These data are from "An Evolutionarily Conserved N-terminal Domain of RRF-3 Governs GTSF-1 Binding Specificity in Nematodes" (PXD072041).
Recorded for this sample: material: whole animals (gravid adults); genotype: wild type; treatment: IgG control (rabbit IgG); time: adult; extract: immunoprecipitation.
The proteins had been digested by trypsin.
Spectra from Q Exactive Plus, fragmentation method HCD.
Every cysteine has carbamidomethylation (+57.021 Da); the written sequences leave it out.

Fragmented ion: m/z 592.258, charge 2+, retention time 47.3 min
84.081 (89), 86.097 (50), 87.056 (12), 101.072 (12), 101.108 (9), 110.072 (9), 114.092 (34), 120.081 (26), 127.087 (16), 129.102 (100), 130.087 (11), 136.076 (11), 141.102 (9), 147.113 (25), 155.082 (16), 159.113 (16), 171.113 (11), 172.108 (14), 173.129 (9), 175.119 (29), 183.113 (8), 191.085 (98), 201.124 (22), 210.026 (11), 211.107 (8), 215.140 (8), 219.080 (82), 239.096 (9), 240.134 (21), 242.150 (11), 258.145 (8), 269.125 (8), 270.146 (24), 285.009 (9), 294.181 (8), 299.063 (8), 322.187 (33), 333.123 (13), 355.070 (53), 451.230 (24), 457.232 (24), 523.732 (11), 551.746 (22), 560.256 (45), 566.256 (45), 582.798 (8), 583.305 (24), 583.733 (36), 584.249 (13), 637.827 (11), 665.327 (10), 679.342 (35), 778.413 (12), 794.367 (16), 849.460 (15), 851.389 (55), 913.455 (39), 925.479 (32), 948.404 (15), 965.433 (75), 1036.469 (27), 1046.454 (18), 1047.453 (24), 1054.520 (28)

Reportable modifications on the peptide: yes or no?
Yes. Modification entry: oxidation on M1.

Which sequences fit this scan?
M[+15.9949]ANGDIDEFR, very strong

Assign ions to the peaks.
86.10: L/I immonium; 87.06: N immonium; 120.08: F immonium; 155.08: b2-CH4SO; 175.12: y1; 191.09: a2; 219.08: b2; 269.13: b3-CH4SO; 322.19: y2; 333.12: b3; 451.23: y3; 560.26: precursor-CH4SO^2+; 566.26: y4; 679.34: y5; 794.37: y6; 851.39: y7; 948.40: y8-NH3; 965.43: y8; 1036.47: y9

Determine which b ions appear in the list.
b2 and b3.

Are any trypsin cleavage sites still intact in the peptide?
No site was missed.

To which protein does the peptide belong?
Eukaryotic translation initiation factor 3 subunit L (WBGene00110868, A0A2A6B7F0, Pristionchus pacificus), residues 381 to 390.